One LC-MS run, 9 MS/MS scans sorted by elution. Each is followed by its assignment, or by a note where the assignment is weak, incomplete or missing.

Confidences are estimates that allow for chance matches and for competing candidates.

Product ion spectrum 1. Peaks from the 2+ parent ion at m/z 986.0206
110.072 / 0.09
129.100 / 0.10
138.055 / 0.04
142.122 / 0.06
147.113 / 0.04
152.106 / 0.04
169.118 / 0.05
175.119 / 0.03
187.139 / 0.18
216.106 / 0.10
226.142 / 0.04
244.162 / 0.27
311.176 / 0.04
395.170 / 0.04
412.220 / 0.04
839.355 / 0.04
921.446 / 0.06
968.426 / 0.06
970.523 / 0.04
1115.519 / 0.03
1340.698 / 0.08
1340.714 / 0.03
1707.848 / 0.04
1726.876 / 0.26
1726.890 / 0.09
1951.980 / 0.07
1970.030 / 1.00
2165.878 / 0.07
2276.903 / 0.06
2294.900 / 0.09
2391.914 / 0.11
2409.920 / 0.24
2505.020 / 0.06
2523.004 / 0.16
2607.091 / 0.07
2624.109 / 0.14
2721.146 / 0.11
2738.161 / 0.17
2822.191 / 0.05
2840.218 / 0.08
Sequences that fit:
1. RYVSHIVDQLEIASDPK via the M+1 peak (likely, 70%)
2. something unlisted (long shot, 30%)
Observed mass: 1970.027 Da (M+1 peak)
Peaks accounted for: {"110.072": "immonium H", "147.113": "y1", "244.162": "y2", "1340.698": "b11", "1726.876": "b15", "1970.030": "p"}

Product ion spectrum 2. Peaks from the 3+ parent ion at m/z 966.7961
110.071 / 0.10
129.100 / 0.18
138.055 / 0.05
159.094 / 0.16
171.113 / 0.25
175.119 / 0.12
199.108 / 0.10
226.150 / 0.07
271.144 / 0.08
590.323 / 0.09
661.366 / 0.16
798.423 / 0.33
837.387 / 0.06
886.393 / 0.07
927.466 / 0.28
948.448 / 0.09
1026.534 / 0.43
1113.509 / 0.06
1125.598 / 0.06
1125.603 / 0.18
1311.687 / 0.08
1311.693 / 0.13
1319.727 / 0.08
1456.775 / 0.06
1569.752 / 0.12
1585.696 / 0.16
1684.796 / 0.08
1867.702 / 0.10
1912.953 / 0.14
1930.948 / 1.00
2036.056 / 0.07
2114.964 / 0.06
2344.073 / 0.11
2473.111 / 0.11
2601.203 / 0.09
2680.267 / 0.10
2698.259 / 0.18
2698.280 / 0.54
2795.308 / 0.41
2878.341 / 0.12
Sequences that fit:
1. TPPKETQSDEVDEEWVVEHATQVSR via the M+2 peak (near certain, 99%)
Mods: none
Bonds covered: 16 of 24
Observed mass: 2897.366 Da (M+2 peak)
Peaks accounted for: {"110.071": "immonium H", "159.094": "immonium W", "171.113": "a2", "175.119": "y1", "199.108": "b2", "590.323": "y5", "661.366": "y6", "798.423": "y7", "886.393": "b15^2+", "927.466": "y8", "948.448": "y16-17^2+", "1026.534": "y9", "1113.509": "b10", "1125.603": "y10", "1311.687": "y11", "1585.696": "b14", "1684.796": "y14", "2114.964": "y18", "2344.073": "y20", "2473.111": "y21", "2601.203": "y22", "2680.267": "y23-18", "2698.259": "y23", "2795.308": "y24"}

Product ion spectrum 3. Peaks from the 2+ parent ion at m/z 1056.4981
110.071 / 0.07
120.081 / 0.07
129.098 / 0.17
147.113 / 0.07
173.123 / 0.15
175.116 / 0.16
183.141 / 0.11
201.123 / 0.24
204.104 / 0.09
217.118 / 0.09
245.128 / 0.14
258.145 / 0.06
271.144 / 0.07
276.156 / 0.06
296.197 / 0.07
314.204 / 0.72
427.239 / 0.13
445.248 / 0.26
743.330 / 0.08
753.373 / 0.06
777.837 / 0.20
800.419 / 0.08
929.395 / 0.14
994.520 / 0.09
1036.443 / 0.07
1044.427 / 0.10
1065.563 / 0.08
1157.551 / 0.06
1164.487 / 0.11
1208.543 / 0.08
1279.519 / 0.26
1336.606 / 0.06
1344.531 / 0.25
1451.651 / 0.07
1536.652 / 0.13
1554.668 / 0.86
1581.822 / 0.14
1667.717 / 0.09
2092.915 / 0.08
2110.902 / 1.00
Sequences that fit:
1. SIIMLPIGGADDGEHSQN(deam)EK (likely, 70%)
2. SIIMLPIGGADDGEHSQ(deam)NEK (long shot, 25%)
The doubt is over which residue is modified.
Observed mass: 2110.982 Da
Peaks accounted for (first sequence): {"110.071": "immonium H", "147.113": "y1", "201.123": "b2", "258.145": "y2-18", "276.156": "y2", "296.197": "b3-18", "314.204": "b3", "427.239": "b4-18", "445.248": "b4", "743.330": "y6", "777.837": "y15^2+", "929.395": "y8", "1044.427": "y9", "1344.531": "y13", "1536.652": "y15-18", "1554.668": "y15"}

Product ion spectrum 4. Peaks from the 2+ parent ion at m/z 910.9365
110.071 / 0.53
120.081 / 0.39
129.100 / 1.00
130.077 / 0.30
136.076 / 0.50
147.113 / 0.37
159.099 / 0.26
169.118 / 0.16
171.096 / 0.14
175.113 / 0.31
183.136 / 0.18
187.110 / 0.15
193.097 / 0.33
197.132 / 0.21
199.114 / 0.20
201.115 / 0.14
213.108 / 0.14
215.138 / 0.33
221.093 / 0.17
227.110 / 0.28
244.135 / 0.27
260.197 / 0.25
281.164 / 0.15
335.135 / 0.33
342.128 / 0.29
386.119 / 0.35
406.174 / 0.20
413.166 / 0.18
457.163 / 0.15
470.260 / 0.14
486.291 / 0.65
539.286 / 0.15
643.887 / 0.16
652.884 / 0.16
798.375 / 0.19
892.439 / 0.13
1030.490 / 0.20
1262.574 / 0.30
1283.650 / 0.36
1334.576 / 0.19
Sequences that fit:
1. GYNAMDYYDKLPELK via the M+1 peak (near certain, 99%)
Mods: none
Bonds covered: 7 of 14
Observed mass: 1819.858 Da (M+1 peak)
Peaks accounted for: {"136.076": "immonium Y", "147.113": "y1", "193.097": "a2", "221.093": "b2", "260.197": "y2", "335.135": "b3", "406.174": "b4", "486.291": "y4", "1283.650": "y10", "1334.576": "b11"}

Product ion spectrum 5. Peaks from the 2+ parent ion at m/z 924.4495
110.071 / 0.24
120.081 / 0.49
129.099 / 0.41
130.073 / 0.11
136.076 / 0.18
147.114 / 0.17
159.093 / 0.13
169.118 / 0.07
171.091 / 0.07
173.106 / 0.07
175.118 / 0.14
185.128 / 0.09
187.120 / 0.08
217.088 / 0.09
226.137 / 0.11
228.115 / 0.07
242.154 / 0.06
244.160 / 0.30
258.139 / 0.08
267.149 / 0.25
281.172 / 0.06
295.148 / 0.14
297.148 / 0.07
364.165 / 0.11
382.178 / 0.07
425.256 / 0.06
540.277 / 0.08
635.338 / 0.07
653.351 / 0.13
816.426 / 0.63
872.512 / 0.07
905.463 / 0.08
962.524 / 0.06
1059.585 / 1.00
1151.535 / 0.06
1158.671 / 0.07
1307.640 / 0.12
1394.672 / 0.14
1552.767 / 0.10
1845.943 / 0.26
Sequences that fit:
1. FFSASC(mmts)VPGAAKDLYPK via the M+1 peak (near certain, 99%)
Mods: methylthio (MMTS) blocking on C6
Bonds covered: 9 of 16
Observed mass: 1846.884 Da (M+1 peak)
Peaks accounted for: {"120.081": "immonium F", "136.076": "immonium Y", "147.114": "y1", "267.149": "a2", "295.148": "b2", "364.165": "b3-18", "382.178": "b3", "540.277": "internal-PGAAKD", "635.338": "y5", "962.524": "y9", "1059.585": "y10", "1158.671": "y11", "1307.640": "y12", "1394.672": "y13", "1552.767": "y15"}

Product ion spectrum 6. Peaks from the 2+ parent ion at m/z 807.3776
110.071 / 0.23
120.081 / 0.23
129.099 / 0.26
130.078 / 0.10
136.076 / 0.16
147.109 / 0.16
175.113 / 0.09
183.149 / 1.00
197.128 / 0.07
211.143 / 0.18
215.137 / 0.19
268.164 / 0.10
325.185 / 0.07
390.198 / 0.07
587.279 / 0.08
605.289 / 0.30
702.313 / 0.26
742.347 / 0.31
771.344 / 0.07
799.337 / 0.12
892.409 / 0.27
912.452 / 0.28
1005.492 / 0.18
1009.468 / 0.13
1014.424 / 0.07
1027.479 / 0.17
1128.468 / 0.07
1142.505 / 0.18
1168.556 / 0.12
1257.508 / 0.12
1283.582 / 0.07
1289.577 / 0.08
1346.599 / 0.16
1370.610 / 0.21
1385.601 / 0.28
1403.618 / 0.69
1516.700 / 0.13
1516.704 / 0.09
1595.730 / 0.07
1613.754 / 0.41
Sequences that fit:
1. PIGGFDDGLHSQNEK (near certain, 99%)
Mods: none
Precursor mass error: -4.6 ppm
Bonds covered: 10 of 14
Observed mass: 1612.741 Da
Peaks accounted for: {"110.071": "immonium H", "120.081": "immonium F", "183.149": "a2", "211.143": "b2", "268.164": "b3", "325.185": "b4", "390.198": "y3", "587.279": "b6", "605.289": "y5", "702.313": "b7", "742.347": "y6", "912.452": "y8", "1009.468": "b10", "1027.479": "y9", "1142.505": "y10", "1289.577": "y11", "1346.599": "y12", "1385.601": "y13-18", "1403.618": "y13", "1516.704": "y14", "1613.754": "p"}

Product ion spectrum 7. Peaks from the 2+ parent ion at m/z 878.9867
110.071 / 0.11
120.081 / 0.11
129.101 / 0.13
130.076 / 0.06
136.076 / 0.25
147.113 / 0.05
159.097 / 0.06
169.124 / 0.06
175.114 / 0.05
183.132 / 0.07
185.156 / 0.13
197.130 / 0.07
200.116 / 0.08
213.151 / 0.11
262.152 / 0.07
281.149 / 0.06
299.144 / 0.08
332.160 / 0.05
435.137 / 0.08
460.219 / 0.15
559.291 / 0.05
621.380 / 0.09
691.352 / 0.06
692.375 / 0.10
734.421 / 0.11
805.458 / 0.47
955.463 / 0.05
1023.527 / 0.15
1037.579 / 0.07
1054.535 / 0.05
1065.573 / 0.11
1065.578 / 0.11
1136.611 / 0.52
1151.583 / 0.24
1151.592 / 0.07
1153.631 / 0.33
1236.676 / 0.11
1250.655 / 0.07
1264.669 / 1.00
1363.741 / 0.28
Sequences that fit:
1. LPVSSHLAPYAQVLVY (very likely, 90%)
Mods: none
Precursor mass error: +1.6 ppm
Bonds covered: 7 of 15
Observed mass: 1755.959 Da
Peaks accounted for: {"110.071": "immonium H", "136.076": "immonium Y", "197.130": "internal-PV", "281.149": "y2", "332.160": "internal-APY", "460.219": "internal-PYAQ", "559.291": "internal-PYAQV", "734.421": "b7", "805.458": "b8", "1037.579": "a10", "1065.573": "b10", "1136.611": "b11", "1236.676": "a12", "1264.669": "b12", "1363.741": "b13"}

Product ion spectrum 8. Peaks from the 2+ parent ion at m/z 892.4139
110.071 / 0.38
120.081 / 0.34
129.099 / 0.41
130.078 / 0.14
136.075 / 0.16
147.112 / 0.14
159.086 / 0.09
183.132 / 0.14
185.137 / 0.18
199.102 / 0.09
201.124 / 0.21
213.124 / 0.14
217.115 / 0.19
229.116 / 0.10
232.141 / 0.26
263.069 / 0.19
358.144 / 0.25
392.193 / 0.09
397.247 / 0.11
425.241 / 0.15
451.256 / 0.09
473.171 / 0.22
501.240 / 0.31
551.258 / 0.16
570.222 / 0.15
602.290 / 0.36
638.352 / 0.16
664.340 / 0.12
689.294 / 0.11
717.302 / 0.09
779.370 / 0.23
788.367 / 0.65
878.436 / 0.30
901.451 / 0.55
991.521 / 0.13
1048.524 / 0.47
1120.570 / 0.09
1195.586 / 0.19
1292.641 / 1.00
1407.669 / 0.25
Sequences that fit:
1. EVM(ox)DPFFLWTGPDGR via the M+1 peak (near certain, 99%)
Mods: oxidation on M3
Bonds covered: 10 of 14
Observed mass: 1782.813 Da (M+1 peak)
Peaks accounted for: {"120.081": "immonium F", "201.124": "a2", "229.116": "b2", "232.141": "y2", "263.069": "internal-M(ox)D", "358.144": "b3-18", "392.193": "internal-PFF", "473.171": "b4-18", "501.240": "y5", "570.222": "b5-18", "602.290": "y6", "788.367": "y7", "901.451": "y8", "1048.524": "y9", "1195.586": "y10", "1292.641": "y11", "1407.669": "y12"}

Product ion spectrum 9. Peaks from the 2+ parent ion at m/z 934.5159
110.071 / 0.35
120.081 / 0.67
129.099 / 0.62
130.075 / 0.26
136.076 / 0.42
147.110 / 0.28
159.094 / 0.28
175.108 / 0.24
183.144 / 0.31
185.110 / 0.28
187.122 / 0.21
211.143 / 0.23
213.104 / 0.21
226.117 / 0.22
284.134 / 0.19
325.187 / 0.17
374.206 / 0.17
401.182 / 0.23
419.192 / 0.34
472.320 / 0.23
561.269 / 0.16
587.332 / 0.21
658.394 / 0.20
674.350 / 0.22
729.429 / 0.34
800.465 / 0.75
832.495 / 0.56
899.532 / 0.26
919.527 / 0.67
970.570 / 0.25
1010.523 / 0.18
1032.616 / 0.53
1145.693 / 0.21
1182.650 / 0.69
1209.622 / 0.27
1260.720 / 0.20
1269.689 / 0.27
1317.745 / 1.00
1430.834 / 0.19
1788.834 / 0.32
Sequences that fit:
1. FSTTIGDIISPTFQIVK via the M+1 peak (near certain, 99%)
Mods: none
Bonds covered: 8 of 16
Observed mass: 1867.017 Da (M+1 peak)
Peaks accounted for: {"120.081": "immonium F", "147.110": "y1", "419.192": "b4-18", "832.495": "y7", "919.527": "y8", "1032.616": "y9", "1145.693": "y10", "1260.720": "y11", "1317.745": "y12", "1430.834": "y13"}

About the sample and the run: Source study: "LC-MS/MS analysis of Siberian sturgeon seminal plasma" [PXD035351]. The sample analysed here came from Acipenser baerii. Conditions of this sample: material: seminal plasma; treatment: LH-RH injection. Proteins were subjected to digestion with trypsin. What were the spectra measured on? Orbitrap Exploris 480.